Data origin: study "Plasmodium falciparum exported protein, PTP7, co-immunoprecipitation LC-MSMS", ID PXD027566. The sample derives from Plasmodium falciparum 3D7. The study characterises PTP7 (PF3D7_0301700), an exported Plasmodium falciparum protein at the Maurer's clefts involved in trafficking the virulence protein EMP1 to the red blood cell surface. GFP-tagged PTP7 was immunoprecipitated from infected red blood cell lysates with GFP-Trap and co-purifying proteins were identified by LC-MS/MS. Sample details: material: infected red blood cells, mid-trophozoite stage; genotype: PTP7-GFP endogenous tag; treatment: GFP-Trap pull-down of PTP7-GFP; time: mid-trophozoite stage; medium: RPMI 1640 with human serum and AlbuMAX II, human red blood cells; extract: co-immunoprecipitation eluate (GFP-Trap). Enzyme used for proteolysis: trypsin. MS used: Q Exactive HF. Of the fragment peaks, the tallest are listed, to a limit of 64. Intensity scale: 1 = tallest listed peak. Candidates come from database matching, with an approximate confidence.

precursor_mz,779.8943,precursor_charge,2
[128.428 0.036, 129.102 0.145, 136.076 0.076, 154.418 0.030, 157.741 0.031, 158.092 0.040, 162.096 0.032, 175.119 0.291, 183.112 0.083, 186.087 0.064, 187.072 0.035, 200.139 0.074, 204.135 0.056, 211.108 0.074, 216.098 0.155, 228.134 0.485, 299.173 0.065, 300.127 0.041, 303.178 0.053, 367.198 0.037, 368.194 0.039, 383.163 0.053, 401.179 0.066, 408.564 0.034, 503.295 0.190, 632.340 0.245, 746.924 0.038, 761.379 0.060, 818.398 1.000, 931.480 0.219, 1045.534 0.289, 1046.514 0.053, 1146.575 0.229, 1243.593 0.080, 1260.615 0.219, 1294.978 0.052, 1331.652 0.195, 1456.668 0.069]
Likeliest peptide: INANTNIGEESIQR
P(correct): 99%
Molecular formula: C63H107N21O25 | Calculated mass: 1557.7747 Da | Precursor mass error: -0.4 ppm | Explained intensity: 82% | Backbone bonds with an ion: 11 of 13 | Protein: Succinate dehydrogenase [ubiquinone] flavoprotein subunit, mitochondrial (PF3D7_1034400, Q8IJ66) | Residues whose order the peaks leave open: I1-N2, S11-I12
Matched peaks:
158.092	y1-17
175.119	y1
186.087	internal NA
187.072	internal GE
200.139	a2
211.108	b2-17
216.098	internal NT
228.134	b2
299.173	b3
303.178	y2
401.179	internal NANT
503.295	y4
632.340	y5
761.379	y6
818.398	y7
931.480	y8
1045.534	y9
1146.575	y10
1243.593	y11-17
1260.615	y11
1331.652	y12